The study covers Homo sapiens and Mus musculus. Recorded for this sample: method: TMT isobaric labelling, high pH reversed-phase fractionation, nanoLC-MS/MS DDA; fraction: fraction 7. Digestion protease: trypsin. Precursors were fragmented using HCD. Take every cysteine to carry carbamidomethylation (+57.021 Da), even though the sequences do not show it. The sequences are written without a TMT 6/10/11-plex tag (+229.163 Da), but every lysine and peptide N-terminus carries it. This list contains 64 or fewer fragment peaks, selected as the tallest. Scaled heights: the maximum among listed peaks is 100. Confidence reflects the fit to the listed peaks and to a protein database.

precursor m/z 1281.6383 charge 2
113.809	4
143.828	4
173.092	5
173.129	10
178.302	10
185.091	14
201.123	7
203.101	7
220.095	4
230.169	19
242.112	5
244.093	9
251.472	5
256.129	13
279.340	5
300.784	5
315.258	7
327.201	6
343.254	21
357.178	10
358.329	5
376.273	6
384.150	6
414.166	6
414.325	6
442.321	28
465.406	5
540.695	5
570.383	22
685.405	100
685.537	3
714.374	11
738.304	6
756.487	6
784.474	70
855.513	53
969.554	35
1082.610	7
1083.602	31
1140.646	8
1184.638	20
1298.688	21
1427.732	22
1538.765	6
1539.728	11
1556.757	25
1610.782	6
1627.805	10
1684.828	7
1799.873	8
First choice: LVQDVANNTNEEAGDGTTTATVL, high
Modified residues: only the fixed ones
Formula: C103[13C]4H177N28[15N]O43
Precursor error: -1.5 ppm
Explained intensity: 80%
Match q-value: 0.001
Neutral mass: 2561.262 Da
Residues the ladder does not order: G16-L23
Explained peaks: b1 at 343.254; b2 at 442.321; b3 at 570.383; b4 at 685.405; b5 at 784.474; b6 at 855.513; b7 at 969.554; b8 at 1083.602; b9 at 1184.638; b10 at 1298.688; b11 at 1427.732; b12 at 1556.757; b13 at 1627.805; b14 at 1684.828; b15 at 1799.873; b12-H2O at 1538.765; b12-NH3 at 1539.728; b13-NH3 at 1610.782; a1 at 315.258; a2 at 414.325; int. TA at 173.092; int. TV-CO at 173.129; int. TT-H2O at 185.091; int. TV at 201.123; int. TT at 203.101; int. QD at 244.093; whole tag at 230.169